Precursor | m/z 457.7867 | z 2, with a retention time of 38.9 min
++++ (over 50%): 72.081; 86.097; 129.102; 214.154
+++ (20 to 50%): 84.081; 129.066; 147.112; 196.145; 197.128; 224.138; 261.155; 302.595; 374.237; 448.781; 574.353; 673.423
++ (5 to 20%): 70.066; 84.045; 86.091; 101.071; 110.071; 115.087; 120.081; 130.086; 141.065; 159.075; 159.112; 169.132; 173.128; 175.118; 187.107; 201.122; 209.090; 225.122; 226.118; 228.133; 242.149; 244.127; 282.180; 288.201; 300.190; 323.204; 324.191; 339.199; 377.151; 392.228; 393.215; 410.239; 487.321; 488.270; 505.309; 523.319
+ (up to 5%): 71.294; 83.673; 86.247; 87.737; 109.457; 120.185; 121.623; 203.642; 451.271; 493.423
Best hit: QIVSILNK (99%)
Modified residues: none
Calculated mass: 913.5597 Da
Error: -0.9 ppm
Share of listed intensity explained: 69%
Bonds covered: 6 of 7
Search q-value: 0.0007
Taxon: Aspergillus brasiliensis
Observed mass: 913.559 Da
Stretches of unproven order: Q1-I2
Ions assigned: 72.08 -> immonium V | 84.05 -> immonium Q-NH3 | 84.08 -> immonium K-NH3 | 86.10 -> immonium L/I | 101.07 -> a1 | 129.10 -> y1-H2O | 130.09 -> y1-NH3 | 147.11 -> y1 | 159.11 -> internal-VS-CO | 173.13 -> internal-SI-CO | 187.11 -> internal-VS | 201.12 -> internal-SI | 214.15 -> a2 | 224.14 -> b2-H2O | 225.12 -> b2-NH3 | 228.13 -> internal-LN | 242.15 -> b2 | 244.13 -> y2-NH3 | 261.16 -> y2 | 282.18 -> internal-IVS-H2O | 300.19 -> internal-IVS | 323.20 -> b3-H2O | 324.19 -> b3-NH3 | 374.24 -> y3 | 410.24 -> b4-H2O | 448.78 -> p-H2O^2 | 487.32 -> y4 | 523.32 -> b5-H2O | 574.35 -> y5 | 673.42 -> y6

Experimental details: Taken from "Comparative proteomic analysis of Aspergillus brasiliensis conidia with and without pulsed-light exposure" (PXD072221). Species sampled: Aspergillus brasiliensis CBS 101740. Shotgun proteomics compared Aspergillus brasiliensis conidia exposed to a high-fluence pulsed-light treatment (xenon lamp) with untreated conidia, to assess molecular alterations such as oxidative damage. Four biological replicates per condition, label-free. The peptides result from digestion with trypsin. The data come from Q Exactive HF.